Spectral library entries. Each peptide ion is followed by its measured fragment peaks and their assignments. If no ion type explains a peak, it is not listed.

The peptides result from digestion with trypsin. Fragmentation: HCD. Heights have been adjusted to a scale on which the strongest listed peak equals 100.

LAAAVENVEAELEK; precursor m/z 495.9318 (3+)
817.430 : 18 <y7>
718.362 : 100 <y6>
700.351 : 46 <y6-H2O>
589.319 : 77 <y5>
555.316 : 17 <b6>
518.284 : 30 <y4>
426.271 : 31 <b5>
389.240 : 50 <y3>
343.162 : 21 <internal-VEN>
330.130 : 29 <internal-EAE>
327.204 : 65 <b4>
314.170 : 18 <internal-AEL>
313.189 : 24 <internal-AAAV>
312.122 : 14 <internal-EAE-H2O>
299.208 : 18 <a4>
276.156 : 43 <y2>
258.145 : 52 <y2-H2O>
256.166 : 58 <b3>
242.150 : 22 <internal-AAV>
214.119 : 42 <internal-AAA>
185.129 : 71 <b2>
157.134 : 72 <a2>
147.113 : 65 <y1>
130.087 : 37 <y1-NH3>
129.103 : 55 <y1-H2O>
Confidence: near certain, 99%

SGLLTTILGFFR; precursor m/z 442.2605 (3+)
639.363 : 62 <y5>
622.333 : 8 <y5-NH3>
555.316 : 12 <b6-H2O>
526.277 : 100 <y4>
469.256 : 9 <y3>
454.266 : 11 <b5-H2O>
322.186 : 9 <y2>
305.160 : 13 <y2-NH3>
258.145 : 26 <b3>
175.119 : 22 <y1>
158.092 : 10 <y1-NH3>
120.081 : 42 <imm(F)>
Confidence: near certain, 99%